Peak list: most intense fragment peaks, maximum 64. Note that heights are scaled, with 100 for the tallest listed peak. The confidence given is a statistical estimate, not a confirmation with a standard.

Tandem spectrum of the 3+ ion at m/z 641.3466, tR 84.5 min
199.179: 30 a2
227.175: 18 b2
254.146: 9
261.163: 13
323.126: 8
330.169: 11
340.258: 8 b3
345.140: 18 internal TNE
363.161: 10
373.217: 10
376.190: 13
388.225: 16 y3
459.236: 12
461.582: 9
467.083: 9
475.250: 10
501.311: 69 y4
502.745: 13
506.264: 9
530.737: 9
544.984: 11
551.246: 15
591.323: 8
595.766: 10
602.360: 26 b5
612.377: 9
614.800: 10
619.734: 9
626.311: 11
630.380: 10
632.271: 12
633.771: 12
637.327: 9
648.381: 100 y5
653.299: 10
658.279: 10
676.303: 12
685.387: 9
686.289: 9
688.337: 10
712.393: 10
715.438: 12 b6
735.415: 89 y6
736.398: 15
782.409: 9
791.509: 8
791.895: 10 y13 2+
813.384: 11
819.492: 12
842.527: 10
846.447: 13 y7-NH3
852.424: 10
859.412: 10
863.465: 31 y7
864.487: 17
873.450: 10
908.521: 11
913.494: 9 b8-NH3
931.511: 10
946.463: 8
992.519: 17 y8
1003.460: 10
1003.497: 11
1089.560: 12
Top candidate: LLLFDLTNEQSFLNVR
Confidence: almost certain
Modifications: none; Formula: C88H140N22O26; Monoisotopic mass: 1921.0309 Da; Matched intensity: 47%; Bonds covered: 10 of 15; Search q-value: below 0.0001; Protein: Ras-related protein Rab-27A (RAB27A, P51159); Location: 96-111; Organism: Homo sapiens; Specificity: one end was not made by the enzyme; Residues whose order the peaks leave open: F4-D5, T7-N8, N14-R16

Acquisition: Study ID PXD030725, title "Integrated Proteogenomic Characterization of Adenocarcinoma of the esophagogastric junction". Species: Homo sapiens. Recorded for this sample: material: esophagogastric junction tissue. The digesting enzyme was trypsin. The mass spectrometer was autoflex.